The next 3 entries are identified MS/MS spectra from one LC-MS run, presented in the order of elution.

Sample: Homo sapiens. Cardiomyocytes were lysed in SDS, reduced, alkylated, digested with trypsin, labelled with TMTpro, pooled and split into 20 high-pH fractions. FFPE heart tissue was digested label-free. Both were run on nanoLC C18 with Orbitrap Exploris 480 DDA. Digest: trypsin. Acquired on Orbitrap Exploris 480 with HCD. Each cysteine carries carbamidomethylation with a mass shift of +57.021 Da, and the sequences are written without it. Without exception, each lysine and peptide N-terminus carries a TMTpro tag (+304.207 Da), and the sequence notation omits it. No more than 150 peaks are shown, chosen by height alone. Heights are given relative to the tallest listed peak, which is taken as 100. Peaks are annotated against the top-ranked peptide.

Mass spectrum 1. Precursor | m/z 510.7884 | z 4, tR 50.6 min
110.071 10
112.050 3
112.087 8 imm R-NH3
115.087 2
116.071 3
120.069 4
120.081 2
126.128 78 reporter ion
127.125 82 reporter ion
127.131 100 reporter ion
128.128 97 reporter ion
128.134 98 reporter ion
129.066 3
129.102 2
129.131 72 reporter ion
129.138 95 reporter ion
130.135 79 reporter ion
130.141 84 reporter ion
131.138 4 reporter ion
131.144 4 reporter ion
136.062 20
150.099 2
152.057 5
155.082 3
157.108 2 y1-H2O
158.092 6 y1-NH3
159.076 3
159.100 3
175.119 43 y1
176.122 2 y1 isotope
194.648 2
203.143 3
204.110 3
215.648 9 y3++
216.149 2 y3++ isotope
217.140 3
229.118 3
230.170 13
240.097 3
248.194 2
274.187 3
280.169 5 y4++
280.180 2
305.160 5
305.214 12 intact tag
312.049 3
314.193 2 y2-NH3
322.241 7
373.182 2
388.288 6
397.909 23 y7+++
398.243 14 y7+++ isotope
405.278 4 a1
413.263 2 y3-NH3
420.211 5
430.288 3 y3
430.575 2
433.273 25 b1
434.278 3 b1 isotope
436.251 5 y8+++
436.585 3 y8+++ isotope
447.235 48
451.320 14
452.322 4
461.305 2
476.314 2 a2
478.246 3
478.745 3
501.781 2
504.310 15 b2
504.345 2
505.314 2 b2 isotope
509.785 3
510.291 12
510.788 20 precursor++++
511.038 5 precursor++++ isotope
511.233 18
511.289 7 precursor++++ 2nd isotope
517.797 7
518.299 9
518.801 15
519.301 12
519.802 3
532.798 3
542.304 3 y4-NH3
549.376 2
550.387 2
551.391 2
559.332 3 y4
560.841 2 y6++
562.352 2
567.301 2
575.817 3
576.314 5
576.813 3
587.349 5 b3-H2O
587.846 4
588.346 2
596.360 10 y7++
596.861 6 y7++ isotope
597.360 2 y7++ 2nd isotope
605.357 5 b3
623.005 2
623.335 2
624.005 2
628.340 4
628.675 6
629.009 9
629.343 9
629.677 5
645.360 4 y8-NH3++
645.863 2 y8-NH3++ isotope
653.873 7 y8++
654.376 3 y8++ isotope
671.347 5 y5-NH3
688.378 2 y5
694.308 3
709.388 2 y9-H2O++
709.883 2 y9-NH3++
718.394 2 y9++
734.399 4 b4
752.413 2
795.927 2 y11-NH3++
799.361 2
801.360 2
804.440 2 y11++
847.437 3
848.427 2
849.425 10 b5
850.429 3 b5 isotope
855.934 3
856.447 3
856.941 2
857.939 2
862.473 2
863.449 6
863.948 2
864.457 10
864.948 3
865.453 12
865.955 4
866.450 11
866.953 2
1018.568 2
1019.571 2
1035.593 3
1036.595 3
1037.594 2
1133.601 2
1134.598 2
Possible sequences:
1. QATEN[+0.9840]AKEEVRR (99%)
PTMs: deamidation on N5; Organism: Homo sapiens

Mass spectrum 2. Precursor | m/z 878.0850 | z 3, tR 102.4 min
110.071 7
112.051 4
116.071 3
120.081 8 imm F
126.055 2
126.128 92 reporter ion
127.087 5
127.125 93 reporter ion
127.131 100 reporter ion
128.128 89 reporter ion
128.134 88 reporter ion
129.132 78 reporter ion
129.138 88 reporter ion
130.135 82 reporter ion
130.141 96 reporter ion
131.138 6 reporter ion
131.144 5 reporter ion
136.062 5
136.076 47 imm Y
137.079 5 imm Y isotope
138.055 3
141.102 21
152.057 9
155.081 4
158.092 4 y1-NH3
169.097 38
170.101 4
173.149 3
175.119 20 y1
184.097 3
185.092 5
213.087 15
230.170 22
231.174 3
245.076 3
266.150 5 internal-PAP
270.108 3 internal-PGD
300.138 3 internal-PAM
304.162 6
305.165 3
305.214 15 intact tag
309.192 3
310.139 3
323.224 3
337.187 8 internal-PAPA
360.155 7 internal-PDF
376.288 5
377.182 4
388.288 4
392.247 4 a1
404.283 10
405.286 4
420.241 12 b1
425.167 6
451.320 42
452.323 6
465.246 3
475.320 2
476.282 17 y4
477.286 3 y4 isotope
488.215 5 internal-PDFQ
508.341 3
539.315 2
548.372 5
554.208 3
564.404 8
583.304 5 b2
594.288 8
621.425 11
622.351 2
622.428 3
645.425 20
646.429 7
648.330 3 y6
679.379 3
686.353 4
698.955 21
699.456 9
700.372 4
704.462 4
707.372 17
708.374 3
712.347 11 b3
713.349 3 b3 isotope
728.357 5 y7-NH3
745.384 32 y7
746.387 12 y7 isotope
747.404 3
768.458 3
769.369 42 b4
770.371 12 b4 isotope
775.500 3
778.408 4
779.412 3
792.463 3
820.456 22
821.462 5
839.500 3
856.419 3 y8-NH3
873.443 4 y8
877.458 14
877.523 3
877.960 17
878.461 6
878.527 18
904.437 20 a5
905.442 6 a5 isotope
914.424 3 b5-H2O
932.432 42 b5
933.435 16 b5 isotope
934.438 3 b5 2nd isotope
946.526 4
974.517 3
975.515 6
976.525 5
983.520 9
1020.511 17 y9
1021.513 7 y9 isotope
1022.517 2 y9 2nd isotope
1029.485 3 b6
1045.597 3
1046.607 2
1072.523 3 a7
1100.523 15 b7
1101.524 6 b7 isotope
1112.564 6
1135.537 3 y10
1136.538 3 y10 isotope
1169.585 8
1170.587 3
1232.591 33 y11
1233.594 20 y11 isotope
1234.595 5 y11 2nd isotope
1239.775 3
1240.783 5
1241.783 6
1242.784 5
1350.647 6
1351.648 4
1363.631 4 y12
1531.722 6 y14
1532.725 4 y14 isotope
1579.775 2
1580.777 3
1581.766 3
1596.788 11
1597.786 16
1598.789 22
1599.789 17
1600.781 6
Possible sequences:
1. DYEGYPAPAMPDFQPGDTTVR picked at isotope +1 (99%)
PTMs: only the fixed ones; Organism: Homo sapiens

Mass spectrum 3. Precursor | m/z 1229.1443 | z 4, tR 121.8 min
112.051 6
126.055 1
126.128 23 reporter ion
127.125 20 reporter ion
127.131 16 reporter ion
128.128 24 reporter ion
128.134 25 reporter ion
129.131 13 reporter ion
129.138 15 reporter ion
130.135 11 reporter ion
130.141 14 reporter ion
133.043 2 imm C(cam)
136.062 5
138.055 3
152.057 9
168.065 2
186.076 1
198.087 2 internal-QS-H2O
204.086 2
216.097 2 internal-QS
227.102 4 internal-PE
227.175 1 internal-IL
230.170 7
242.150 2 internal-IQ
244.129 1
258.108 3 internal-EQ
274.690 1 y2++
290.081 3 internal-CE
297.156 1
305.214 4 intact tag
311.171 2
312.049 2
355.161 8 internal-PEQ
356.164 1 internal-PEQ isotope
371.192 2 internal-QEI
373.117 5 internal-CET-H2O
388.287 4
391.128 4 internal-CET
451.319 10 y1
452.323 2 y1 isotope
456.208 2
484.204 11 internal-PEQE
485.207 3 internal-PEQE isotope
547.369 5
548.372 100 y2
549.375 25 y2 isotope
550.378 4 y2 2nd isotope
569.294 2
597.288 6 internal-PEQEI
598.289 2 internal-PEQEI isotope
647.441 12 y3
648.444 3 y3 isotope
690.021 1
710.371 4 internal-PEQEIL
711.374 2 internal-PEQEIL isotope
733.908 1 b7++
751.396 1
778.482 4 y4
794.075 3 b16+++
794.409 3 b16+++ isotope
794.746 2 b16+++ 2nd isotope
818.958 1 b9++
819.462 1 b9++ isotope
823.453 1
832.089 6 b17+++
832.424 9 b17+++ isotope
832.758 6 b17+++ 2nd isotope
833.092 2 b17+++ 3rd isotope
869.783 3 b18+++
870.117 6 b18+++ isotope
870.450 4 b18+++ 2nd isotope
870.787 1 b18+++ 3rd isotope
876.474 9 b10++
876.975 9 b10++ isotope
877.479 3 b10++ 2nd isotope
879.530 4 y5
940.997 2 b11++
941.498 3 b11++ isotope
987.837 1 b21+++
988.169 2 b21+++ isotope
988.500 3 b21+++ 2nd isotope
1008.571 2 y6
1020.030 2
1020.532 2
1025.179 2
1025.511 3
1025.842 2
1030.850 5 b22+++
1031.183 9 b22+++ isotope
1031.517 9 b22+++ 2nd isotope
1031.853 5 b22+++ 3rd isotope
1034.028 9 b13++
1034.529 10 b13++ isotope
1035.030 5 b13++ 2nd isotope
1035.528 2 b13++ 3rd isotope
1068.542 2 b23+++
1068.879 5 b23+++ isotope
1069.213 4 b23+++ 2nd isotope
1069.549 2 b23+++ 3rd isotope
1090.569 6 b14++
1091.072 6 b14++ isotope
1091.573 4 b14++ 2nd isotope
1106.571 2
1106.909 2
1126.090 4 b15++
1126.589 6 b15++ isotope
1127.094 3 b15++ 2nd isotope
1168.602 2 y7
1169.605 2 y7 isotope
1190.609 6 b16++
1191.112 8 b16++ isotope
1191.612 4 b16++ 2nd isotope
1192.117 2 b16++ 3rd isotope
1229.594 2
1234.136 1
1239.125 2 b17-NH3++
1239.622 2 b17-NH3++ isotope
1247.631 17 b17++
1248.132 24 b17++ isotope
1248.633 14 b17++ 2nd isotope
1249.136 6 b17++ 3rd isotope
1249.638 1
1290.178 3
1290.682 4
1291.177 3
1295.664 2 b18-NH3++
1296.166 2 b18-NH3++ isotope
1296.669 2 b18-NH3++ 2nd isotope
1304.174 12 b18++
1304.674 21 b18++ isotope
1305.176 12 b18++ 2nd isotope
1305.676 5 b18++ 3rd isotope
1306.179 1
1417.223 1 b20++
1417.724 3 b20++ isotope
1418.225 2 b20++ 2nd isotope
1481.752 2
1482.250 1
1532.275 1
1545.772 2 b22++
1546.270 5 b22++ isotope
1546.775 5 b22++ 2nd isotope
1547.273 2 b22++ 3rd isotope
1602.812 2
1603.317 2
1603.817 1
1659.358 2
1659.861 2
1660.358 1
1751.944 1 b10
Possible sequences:
1. EKEERGEAVDEGEIAENLPEQEILIQSVCETMVPK picked at isotope +2 (95%)
PTMs: only the fixed ones; Organism: Homo sapiens